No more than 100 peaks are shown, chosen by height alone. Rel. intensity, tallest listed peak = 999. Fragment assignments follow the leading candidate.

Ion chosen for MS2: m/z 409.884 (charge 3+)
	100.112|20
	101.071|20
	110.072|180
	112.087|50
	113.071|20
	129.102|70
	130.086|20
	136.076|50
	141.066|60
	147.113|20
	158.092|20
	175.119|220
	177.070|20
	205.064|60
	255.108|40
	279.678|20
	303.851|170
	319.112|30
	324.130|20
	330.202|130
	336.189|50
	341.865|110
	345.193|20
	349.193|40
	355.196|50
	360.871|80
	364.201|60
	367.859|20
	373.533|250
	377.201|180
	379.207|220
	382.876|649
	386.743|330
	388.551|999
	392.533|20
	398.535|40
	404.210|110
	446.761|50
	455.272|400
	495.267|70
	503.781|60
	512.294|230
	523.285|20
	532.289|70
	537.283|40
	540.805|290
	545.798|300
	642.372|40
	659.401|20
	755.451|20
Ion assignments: parent-CH4SO+++ at 388.551 | y(7)++ at 455.272 | y(6)++ at 386.743 | y(9)++ at 540.805 | y(8)++ at 512.294 | y(1) at 175.119 | Imm-H at 110.072 | y(7)+++ at 303.851 | y(5)++ at 330.202 | y(8)+++ at 341.865 | parent-NH3+++ at 404.210 | y(9)+++ at 360.871 | y(9)-NH3++ at 532.289 | b(2)-CH4SO at 141.066 | b(2) at 205.064 | y(8)-NH3++ at 503.781 | Imm-R-NH3 at 112.087 | y(7)-NH3++ at 446.761 | b(3)-CH4SO at 255.108 | y(5)-NH3 at 642.372 | y(1)-NH3 at 158.092 | a(2) at 177.070 | y(4)++ at 279.678 | y(5) at 659.401 | y(6)-NH3 at 755.451
Best candidate: M[+15.9949]GNHLTNLRR 99%
PTMs: oxidation on M1; Molecular formula: C49H86N20O15S; Calculated monoisotopic mass: 1226.6302 Da; Intensity explained: 62%; Order taken from the database: N7-R9

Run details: The specimen is from Mus musculus. Recorded for this sample: material: brain. Protease for the digest: trypsin. For these measurements the instrument was Q Exactive.